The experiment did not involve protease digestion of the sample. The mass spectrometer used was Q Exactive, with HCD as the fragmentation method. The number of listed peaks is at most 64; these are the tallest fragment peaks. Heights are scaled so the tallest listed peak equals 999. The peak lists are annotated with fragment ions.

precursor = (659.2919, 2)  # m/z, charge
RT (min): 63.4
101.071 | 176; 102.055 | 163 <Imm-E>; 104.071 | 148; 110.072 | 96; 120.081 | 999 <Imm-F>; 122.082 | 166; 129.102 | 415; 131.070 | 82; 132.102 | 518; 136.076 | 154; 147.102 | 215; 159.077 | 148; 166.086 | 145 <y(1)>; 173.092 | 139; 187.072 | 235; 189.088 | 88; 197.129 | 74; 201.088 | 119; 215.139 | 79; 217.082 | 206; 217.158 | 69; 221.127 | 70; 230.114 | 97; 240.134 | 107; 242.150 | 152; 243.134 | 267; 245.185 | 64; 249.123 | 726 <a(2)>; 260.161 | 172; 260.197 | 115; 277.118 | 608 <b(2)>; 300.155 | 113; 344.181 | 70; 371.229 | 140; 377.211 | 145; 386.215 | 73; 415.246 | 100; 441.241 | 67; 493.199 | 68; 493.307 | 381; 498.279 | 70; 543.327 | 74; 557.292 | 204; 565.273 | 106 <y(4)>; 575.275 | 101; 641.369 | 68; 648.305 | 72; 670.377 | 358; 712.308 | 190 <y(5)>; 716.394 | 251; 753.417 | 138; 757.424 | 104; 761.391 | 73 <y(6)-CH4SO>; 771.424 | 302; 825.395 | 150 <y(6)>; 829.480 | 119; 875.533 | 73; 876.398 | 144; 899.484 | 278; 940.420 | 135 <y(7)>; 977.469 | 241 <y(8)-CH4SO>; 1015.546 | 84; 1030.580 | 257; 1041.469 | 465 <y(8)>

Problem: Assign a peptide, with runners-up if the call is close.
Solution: FETDIM(ox)RNEF (confidence 99%)

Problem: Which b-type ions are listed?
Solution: b2.

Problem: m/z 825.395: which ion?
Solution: The ion at m/z 825.395 is y(6), corresponding to the last 6 residues (IMRNEF), charge 1+.

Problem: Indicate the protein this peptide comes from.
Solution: Pre-mRNA-splicing factor SPF27 (BCAS2, O75934), residues 61 to 70.

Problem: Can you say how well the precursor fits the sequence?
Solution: Computed m/z 659.2926, giving -1.1 ppm error.